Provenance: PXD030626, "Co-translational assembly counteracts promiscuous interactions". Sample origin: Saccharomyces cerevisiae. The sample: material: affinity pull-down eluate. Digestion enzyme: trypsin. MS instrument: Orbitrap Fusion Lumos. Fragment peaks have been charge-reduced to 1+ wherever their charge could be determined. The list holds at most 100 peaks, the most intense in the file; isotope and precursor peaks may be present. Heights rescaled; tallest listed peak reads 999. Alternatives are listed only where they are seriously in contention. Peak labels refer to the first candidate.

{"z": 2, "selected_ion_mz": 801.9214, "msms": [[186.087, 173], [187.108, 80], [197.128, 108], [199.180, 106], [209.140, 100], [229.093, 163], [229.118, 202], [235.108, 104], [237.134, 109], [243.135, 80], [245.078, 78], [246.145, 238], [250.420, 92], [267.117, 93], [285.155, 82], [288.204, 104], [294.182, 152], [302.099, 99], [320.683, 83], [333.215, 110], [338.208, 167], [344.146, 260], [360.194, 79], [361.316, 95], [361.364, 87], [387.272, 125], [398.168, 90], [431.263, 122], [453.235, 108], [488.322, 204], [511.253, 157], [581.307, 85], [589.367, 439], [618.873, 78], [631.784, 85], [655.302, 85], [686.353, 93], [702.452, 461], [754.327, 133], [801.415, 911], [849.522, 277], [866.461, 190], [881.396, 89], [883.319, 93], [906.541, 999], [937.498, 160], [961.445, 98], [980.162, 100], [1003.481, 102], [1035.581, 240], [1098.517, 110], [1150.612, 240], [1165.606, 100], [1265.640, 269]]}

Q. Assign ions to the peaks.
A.
m/z 906.541: y8
m/z 702.452: y6
m/z 589.367: y5
m/z 849.522: y7
m/z 1265.640: y11
m/z 344.146: internal LDD
m/z 1150.612: y10
m/z 1035.581: y9
m/z 488.322: y4
m/z 229.118: internal LD
m/z 338.208: b3
m/z 754.327: b7
m/z 387.272: y3
m/z 453.235: b4
m/z 197.128: a2
m/z 288.204: y2
m/z 302.099: internal DEG
m/z 245.078: internal DE

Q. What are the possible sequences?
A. {"(pyro)-QILDDEGFLTTVIR": "high"}

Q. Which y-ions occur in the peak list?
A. y2, y3, y4, y5, y6, y7, y8, y9, y10 and y11.

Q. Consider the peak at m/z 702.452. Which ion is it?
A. m/z 702.452 is assigned as y6, that is, the last 6 residues (LTTVIR), charge 1+.